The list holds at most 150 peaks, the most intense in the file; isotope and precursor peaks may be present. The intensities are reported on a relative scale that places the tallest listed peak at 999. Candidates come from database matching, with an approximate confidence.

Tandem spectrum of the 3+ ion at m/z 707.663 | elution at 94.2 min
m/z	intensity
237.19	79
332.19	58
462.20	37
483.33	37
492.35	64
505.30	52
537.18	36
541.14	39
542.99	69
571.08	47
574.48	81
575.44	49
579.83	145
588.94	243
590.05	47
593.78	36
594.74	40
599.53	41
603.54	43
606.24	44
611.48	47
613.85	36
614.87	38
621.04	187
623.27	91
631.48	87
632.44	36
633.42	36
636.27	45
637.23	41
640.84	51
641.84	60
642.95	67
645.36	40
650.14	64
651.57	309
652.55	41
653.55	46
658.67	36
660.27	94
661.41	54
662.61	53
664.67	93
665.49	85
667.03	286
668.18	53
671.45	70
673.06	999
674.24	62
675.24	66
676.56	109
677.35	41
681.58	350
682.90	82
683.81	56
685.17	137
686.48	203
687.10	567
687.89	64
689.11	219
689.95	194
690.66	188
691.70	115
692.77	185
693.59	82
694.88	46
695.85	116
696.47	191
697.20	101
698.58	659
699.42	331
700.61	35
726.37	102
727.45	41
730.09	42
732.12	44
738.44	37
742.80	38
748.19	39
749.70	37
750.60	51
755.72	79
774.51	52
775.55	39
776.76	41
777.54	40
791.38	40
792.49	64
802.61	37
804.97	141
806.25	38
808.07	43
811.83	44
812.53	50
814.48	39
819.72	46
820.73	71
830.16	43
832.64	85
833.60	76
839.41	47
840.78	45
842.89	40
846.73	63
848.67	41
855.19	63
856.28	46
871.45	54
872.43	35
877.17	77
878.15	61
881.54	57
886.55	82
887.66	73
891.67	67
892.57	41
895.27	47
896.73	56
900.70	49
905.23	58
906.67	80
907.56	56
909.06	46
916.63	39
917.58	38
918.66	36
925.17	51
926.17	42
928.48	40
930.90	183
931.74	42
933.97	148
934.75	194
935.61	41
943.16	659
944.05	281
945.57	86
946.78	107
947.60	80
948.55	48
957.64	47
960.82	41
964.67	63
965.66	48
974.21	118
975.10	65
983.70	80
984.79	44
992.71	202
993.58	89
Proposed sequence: none found
Precursor neutral mass: 2119.967 Da

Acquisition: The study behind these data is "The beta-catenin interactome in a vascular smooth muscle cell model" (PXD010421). The sample analysed here came from Rattus norvegicus. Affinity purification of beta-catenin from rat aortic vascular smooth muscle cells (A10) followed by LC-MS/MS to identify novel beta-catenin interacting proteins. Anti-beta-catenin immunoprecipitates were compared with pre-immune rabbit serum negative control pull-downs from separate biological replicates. For digestion, trypsin was used. These are CID spectra acquired on LTQ Orbitrap Elite. The fragment scans are low resolution (about ±0.5 m/z).